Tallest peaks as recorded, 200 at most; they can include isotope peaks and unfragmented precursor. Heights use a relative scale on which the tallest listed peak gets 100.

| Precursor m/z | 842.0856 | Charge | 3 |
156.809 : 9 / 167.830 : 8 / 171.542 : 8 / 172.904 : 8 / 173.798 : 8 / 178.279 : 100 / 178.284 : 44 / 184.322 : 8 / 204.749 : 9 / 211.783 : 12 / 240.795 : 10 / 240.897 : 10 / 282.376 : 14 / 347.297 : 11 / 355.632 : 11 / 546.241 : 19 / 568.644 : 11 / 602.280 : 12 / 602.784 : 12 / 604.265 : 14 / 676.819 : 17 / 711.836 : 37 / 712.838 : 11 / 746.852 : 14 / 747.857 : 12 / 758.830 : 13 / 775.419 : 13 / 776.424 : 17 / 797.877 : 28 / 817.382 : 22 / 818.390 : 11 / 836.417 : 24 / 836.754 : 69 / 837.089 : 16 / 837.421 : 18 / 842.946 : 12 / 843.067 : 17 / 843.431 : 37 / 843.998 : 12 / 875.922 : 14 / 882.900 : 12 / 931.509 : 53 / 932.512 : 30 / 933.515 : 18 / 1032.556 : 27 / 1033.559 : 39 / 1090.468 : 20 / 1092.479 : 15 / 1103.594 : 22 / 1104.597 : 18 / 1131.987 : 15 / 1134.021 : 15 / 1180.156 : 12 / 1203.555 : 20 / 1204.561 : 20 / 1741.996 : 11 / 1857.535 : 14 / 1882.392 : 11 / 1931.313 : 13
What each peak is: b11++ (602.280) | b11++ M+1 (602.784) | b5 (604.265) | b14++ (746.852) | y7 (775.419) | prec-NH3+++ (836.417) | prec-NH3+++ M+1 (836.754) | prec-NH3+++ M+2 (837.089) | prec-NH3+++ M+3 (837.421) | y9 (931.509) | y9 M+1 (932.512) | y9 M+2 (933.515) | y10 (1032.556) | b10 (1090.468) | y11 (1103.594) | y11 M+1 (1104.597) | b11 (1203.555) | b11 M+1 (1204.561)
Leading candidate: M[Oxidation]EDLVKGDDAIFAATGVTDGELLK, probable
Theoretical neutral mass: 2523.2414 Da | Intensity explained: 37% | Bonds covered: 7 of 23 | Protein match: Fructose-1,6-bisphosphatase class 2 (glpX, Q03224) | Residues: 256-279 | Precursor neutral mass: 2523.235 Da | Residues the ladder does not order: M1-V5, K6-A10, F12-A13, G16-V17, T18-K24

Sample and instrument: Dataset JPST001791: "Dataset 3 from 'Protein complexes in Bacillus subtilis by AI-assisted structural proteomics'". The sample material stems from Bacillus subtilis subsp. subtilis str. 168. Sample conditions: strain: 168; material: cells, soluble proteome; treatment: in-cell crosslinking with DSSO; extract: crosslinked peptides enriched by cation exchange and size exclusion chromatography. Proteins were cut into peptides with trypsin. Measured on Orbitrap Fusion Lumos.